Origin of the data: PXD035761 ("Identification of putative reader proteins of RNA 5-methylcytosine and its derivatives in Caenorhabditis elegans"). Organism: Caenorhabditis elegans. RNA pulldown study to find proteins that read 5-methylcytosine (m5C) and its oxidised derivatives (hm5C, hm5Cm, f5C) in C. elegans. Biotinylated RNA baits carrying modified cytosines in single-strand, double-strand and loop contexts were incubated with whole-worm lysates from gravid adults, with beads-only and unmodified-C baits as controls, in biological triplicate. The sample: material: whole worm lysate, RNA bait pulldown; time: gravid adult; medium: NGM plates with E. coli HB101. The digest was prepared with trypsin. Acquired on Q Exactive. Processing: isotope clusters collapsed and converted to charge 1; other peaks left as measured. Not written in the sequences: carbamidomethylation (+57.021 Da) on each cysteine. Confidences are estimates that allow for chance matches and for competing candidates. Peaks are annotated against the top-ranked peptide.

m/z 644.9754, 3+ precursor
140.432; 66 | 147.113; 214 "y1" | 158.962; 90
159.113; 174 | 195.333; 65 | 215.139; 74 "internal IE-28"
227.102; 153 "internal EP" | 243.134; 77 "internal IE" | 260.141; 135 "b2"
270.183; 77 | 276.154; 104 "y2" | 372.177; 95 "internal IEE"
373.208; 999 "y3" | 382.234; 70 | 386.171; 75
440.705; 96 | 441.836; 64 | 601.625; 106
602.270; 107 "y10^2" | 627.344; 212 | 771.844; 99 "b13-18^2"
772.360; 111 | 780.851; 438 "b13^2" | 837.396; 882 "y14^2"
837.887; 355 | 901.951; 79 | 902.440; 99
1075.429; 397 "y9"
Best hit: MKIEEVKEEDEAEPEK - high, 90%
Mods: none
Calculated monoisotopic mass: 1931.9034 Da
Error: +0.5 ppm
Bonds covered: 6 of 15
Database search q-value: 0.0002
Source protein: Nop domain-containing protein (nol-58, O45012)
Species: Caenorhabditis elegans
Measured neutral mass: 1931.904 Da
Order taken from the database: M1-K2, I3-V6, E8-E13